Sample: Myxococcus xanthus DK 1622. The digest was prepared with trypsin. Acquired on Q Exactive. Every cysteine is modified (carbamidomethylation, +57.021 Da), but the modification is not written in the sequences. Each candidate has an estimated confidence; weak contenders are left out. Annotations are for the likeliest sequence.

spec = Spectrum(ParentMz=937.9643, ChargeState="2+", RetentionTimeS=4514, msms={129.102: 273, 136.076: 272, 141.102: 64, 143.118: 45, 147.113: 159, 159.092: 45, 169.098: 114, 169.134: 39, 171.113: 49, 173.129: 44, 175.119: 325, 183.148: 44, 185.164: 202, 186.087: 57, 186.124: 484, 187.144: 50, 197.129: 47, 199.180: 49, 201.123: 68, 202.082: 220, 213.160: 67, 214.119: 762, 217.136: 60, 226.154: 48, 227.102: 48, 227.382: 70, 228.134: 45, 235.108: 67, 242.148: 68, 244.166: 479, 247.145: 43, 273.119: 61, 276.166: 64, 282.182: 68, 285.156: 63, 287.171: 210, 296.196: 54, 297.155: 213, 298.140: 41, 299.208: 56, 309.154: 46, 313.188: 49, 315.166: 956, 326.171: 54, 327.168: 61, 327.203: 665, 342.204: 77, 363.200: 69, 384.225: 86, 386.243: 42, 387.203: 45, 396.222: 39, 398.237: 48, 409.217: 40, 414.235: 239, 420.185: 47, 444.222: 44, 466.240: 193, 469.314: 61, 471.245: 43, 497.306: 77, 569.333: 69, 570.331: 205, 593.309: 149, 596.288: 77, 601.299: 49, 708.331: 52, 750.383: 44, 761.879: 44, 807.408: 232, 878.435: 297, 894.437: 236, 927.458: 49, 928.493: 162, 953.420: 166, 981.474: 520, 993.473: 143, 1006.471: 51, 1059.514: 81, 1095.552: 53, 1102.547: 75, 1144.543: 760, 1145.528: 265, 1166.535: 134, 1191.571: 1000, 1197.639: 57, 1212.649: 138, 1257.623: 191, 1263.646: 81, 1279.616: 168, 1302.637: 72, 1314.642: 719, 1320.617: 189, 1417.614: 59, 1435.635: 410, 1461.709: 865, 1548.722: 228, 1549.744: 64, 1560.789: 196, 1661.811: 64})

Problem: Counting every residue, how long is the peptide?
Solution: The peptide is 17 residues long.

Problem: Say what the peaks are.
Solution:
m/z 175.119: y(1) +R
m/z 276.166: y(2) +T
m/z 363.200: y(3) +S
m/z 593.309: y(5) +VM
m/z 708.331: y(6) +D
m/z 878.435: y(8) +GL
m/z 993.473: y(9) +N[Deamidated]
m/z 1191.571: y(11) +PT
m/z 596.288: y(11)^2
m/z 1320.617: y(12) +E
m/z 1435.635: y(13) +D
m/z 1548.722: y(14) +L
m/z 1661.811: y(15) +L
m/z 214.119: b(2) +NV
m/z 327.203: b(3) +L
m/z 1417.614: y(13)-18
m/z 186.124: a(2)
m/z 299.208: a(3)
m/z 342.204: int(LLD)
m/z 471.245: int(LLDE)

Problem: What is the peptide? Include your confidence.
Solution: {"NVLLDEPTN[Deamidated]GLDVMSTR": "99%"}

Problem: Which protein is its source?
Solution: Sodium ABC tranporter ATP-binding protein NatA (natA, Q1CXC9), residues 154 to 170.

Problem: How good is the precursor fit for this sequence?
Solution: Theoretical m/z = 937.9618, thus error = +2.6 ppm.

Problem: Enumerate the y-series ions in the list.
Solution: y1, y2, y3, y5, y6, y8, y9, y11, y12, y13, y14 and y15.

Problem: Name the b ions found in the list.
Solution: b2 and b3.